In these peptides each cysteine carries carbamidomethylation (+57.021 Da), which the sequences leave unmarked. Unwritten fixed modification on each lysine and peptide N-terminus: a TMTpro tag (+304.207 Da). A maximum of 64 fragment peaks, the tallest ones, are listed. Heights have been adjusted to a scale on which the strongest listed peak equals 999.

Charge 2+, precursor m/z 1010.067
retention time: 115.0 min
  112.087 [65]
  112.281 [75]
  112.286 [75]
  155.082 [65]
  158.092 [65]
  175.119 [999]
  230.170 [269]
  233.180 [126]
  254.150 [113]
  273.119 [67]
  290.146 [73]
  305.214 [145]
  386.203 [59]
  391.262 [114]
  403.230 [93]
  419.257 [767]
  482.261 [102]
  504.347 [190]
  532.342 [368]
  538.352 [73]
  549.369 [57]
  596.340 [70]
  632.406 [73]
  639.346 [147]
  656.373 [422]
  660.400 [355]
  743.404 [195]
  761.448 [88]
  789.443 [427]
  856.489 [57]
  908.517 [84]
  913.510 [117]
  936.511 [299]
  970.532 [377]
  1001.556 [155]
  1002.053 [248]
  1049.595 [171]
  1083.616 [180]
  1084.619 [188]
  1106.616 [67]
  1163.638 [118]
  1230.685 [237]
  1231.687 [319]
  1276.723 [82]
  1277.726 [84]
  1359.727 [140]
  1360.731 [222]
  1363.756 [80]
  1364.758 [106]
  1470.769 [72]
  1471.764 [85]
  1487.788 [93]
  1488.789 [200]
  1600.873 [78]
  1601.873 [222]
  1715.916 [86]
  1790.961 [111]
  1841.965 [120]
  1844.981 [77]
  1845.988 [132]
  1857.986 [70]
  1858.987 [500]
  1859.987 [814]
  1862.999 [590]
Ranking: {"NLQEFLGGLSPGVLDR": 0.99}
Theoretical neutral mass: 2018.1121 Da | Bond coverage: 13 of 15 | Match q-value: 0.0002 | Organism: Homo sapiens | Precursor neutral mass: 2018.119 Da | Residues whose order the peaks leave open: P11-V13
Identified fragments:
mz,ion
112.087,immonium R-NH3
155.082,PG internal
158.092,y1-NH3
175.119,y1
254.150,PGV internal
273.119,y2-NH3
290.146,y2
305.214,cleaved tag
386.203,y3-NH3
391.262,a1
403.230,y3
419.257,b1
482.261,PGVLD internal
504.347,a2
532.342,b2
632.406,a3
639.346,y6-NH3
656.373,y6
660.400,b3
743.404,y7
761.448,a4
789.443,b4
856.489,y8
908.517,a5
913.510,y9
936.511,b5
970.532,y10
1001.556,parent-NH3^2
1002.053,parent-NH3^2 iso1
1049.595,b6
1083.616,y11
1084.619,y11 iso1
1106.616,b7
1163.638,b8
1230.685,y12
1231.687,y12 iso1
1276.723,b9
1277.726,b9 iso1
1359.727,y13
1360.731,y13 iso1
1363.756,b10
1364.758,b10 iso1
1470.769,y14-NH3
1471.764,y14-NH3 iso1
1487.788,y14
1600.873,y15

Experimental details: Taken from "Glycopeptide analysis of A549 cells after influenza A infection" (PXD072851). Conditions of this sample: organism: Homo sapiens; influenza A virus; strain: A549; material: cells; fraction: F13. The proteins were cleaved with trypsin. The method of fragmentation was HCD.